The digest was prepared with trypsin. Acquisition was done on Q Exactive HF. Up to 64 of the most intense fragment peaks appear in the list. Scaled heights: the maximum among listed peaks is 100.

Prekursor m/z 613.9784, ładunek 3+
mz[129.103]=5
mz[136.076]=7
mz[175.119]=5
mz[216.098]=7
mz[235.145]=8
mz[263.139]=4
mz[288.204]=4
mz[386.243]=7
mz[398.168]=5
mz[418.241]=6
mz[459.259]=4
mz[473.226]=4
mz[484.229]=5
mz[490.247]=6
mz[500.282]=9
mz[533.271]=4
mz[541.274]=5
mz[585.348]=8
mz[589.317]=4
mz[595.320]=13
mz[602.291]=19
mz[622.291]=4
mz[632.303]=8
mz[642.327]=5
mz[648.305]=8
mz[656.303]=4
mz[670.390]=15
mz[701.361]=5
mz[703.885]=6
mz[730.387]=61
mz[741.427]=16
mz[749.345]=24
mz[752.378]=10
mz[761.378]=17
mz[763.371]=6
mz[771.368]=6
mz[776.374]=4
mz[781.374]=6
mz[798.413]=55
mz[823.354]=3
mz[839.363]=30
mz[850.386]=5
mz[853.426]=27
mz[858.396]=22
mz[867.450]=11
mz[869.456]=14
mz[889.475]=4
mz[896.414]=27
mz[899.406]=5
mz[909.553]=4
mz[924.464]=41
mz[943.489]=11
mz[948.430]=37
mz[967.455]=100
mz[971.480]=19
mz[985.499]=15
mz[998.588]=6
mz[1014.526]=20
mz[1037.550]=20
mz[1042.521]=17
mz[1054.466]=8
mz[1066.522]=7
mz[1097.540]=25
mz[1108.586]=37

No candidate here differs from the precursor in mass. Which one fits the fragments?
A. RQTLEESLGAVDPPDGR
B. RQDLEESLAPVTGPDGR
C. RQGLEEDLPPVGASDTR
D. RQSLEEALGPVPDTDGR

RQDLEESLAPVTGPDGR, choice B.

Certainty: secure, 99%
Interpreted peaks:
y8 798.41
b7 858.40
a9 1014.53
b8 971.48
y6 602.29
b9 1042.52
y9 869.46
a8 943.49
b6 771.37
y7 701.36
y1 175.12
b5 642.33